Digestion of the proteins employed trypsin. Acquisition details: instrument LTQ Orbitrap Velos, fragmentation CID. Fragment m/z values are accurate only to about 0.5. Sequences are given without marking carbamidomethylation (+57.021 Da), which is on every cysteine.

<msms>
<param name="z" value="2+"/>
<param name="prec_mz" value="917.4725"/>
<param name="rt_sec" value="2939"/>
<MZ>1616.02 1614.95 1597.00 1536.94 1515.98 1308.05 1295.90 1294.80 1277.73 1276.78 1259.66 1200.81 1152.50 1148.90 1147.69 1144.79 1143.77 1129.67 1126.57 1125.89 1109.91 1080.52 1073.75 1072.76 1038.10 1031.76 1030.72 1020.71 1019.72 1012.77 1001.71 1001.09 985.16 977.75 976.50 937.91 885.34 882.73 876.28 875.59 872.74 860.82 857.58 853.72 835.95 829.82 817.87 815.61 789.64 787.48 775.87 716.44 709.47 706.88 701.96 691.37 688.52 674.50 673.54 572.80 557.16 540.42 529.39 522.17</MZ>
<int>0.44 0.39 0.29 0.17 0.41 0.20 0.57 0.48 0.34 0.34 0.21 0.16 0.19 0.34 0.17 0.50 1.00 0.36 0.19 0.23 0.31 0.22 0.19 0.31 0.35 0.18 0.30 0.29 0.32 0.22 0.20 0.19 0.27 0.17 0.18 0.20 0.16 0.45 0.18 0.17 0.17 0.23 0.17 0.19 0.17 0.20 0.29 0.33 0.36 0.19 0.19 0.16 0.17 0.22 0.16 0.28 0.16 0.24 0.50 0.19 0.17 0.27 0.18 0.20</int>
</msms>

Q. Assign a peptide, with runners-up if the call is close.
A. LGNAAIFGAGSAIGSDIVNS, 0.99

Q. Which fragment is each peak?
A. 1143.77 -> b13, 1144.79 -> b13 M+1, 1294.80 -> y14, 1616.02 -> b18 M+1, 1515.98 -> b17, 1614.95 -> b18, 815.61 -> b9, 1019.72 -> y11, 1030.72 -> b12, 1597.00 -> b18-H2O, 691.37 -> y7, 540.42 -> b6, 1012.77 -> b12-H2O, 787.48 -> y8-NH3 or a9, 1031.76 -> b12 M+1, 529.39 -> y5-H2O, 857.58 -> y9-H2O, 875.59 -> y9, 1147.69 -> y13, 872.74 -> b10, 1200.81 -> b14

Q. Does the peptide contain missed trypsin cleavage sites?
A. Missed sites: 0.

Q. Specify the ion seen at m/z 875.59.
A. The signal at m/z 875.59 is annotated y9: the last 9 residues (AIGSDIVNS), charge 1+.